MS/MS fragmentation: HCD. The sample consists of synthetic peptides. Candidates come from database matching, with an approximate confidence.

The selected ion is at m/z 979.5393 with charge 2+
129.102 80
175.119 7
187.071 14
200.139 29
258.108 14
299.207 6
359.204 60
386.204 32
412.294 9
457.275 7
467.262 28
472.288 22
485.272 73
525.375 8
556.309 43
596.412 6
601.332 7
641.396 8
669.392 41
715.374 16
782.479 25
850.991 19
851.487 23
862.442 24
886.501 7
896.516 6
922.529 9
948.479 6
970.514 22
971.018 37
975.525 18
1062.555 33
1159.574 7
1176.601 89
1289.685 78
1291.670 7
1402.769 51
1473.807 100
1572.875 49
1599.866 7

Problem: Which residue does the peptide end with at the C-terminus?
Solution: Arginine, i.e. R.

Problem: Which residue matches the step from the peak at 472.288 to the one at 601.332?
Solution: Spacing 129.044 -> glutamate (E), residue mass 129.043.

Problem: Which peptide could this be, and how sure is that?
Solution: DAAKVALINSLFNELPSR, very strong, 99%

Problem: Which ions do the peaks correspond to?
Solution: y1 = 175.119; y3 = 359.204; y4 = 472.288; y5 = 601.332; y6 = 715.374; y7 = 862.442; y8 = 975.525; y9 = 1062.555; y10 = 1176.601; y11 = 1289.685; y12 = 1402.769; y13 = 1473.807; y14 = 1572.875; y15^2+ = 850.991; y16^2+ = 886.501; b2 = 187.071; b3 = 258.108; b4 = 386.204; b5 = 485.272; b6 = 556.309; b7 = 669.392; b8 = 782.479; b9 = 896.516; b15 = 1599.866; y10-17 = 1159.574; b5-18 = 467.262; a5 = 457.275; a7 = 641.396; prec-17^2+ = 971.018; int AK = 200.139; int AKV = 299.207; int KVAL = 412.294; y15^2+ M+1 = 851.487

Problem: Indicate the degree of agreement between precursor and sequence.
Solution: The m/z should be 979.5389 in theory, so the error is +0.4 ppm.

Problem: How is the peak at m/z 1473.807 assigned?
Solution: The ion observed at m/z 1473.807 is y13. It represents the last 13 residues (ALINSLFNELPSR), charge 1+.

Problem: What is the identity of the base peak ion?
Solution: The peak at m/z 1473.807 comes from y13, that is, the last 13 residues (ALINSLFNELPSR), charge 1+.